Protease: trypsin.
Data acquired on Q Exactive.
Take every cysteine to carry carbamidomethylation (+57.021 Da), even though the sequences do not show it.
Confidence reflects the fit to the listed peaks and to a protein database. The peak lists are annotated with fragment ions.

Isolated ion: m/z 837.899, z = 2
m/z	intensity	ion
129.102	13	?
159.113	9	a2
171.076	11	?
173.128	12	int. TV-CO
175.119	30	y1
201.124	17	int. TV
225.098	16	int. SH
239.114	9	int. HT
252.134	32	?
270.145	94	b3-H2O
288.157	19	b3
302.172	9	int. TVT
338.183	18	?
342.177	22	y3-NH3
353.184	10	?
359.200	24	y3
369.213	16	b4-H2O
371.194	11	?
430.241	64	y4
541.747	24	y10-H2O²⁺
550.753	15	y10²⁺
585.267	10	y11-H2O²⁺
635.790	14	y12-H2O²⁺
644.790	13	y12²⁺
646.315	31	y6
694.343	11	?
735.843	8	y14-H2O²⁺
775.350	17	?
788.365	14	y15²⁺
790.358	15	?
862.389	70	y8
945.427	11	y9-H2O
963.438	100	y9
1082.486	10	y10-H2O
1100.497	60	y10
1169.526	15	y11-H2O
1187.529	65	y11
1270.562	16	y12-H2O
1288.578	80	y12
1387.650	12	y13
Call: VSTVTSHTSESEAPSR (99%)
Molecular formula: C67H111N21O29 | Share of listed intensity explained: 87% | Measured neutral mass: 1673.783 Da